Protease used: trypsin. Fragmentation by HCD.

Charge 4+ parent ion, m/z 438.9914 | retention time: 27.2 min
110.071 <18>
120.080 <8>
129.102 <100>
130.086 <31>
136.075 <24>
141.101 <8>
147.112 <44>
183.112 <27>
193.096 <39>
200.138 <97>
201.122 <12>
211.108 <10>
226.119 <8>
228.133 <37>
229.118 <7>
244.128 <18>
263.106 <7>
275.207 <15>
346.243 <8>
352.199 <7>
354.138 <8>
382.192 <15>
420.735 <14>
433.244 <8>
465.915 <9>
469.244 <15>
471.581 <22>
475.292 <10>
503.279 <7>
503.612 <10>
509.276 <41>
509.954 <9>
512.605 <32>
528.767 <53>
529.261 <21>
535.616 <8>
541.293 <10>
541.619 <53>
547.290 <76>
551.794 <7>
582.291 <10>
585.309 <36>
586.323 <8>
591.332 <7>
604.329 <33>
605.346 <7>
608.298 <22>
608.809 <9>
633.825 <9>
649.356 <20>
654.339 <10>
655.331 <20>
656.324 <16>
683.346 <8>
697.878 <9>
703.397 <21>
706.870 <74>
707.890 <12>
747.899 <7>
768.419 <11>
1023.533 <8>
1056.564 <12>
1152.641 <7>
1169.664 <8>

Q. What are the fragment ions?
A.
- 147.11: y1
- 275.21: y2
- 346.24: y3
- 475.29: y4
- 604.33: y5
- 703.40: y6
- 352.20: y6^2
- 420.74: y7^2
- 528.77: y9^2
- 585.31: y10^2
- 649.36: y11^2
- 433.24: y11^3
- 706.87: y12^2
- 471.58: y12^3
- 509.28: y13^3
- 547.29: y14^3
- 228.13: b2
- 129.10: y1-H2O
- 130.09: y1-NH3
- 586.32: y5-H2O
- 211.11: b2-NH3
- 200.14: a2
- 183.11: internal IS-H2O
- 201.12: internal IS
- 229.12: internal ID
- 244.13: internal DK
- 354.14: internal SEH
- 110.07: imm(H)

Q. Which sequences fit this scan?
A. LNIDKISEHVEEAKK
Match probability: 0.99

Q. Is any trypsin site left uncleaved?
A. 2 left uncut: after K5 and K14.

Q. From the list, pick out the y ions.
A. y1, y2, y3, y4, y5, y6, y7, y9, y10, y11, y12, y13 and y14.

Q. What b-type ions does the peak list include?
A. b2.